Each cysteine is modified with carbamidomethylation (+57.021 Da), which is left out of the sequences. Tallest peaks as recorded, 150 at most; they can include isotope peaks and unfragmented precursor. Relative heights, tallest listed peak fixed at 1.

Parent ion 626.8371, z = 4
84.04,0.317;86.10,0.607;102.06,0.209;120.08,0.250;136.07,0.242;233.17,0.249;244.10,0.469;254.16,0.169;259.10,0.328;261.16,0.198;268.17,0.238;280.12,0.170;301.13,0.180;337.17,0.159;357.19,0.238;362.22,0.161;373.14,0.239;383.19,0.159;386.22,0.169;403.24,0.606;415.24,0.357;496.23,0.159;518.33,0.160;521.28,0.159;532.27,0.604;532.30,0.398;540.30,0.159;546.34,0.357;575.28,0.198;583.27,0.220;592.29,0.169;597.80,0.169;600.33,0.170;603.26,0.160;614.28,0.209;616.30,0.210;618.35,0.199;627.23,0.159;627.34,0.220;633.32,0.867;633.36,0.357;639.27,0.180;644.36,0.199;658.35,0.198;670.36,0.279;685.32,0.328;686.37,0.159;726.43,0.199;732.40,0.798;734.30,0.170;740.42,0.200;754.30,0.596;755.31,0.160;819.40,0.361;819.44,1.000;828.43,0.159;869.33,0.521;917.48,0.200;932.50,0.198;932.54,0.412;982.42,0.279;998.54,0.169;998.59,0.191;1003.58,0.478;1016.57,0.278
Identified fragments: 86.10 is immonium L/I, 102.06 is immonium E, 120.08 is immonium F, 233.17 is a2, 261.16 is b2, 373.14 is internal-NEE, 403.24 is y3, 415.24 is b4-H2O, 532.27 is y4, 616.30 is y5-NH3, 633.32 is y5, 732.40 is y6, 917.48 is b9, 932.50 is y8, 998.54 is b10-H2O
Hits:
1. FLTALAQDGVINEEALSVTELDR (90%)
Modified residues: none
Calculated monoisotopic mass: 2503.2806 Da
Precursor error: +15.4 ppm
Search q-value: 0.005
Stretches of unproven order: F1-L2, T3-G9, V10-A15, L16-S17, L21-R23

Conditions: Source species: Homo sapiens. Cleaved with trypsin. Instrument: TripleTOF 5600.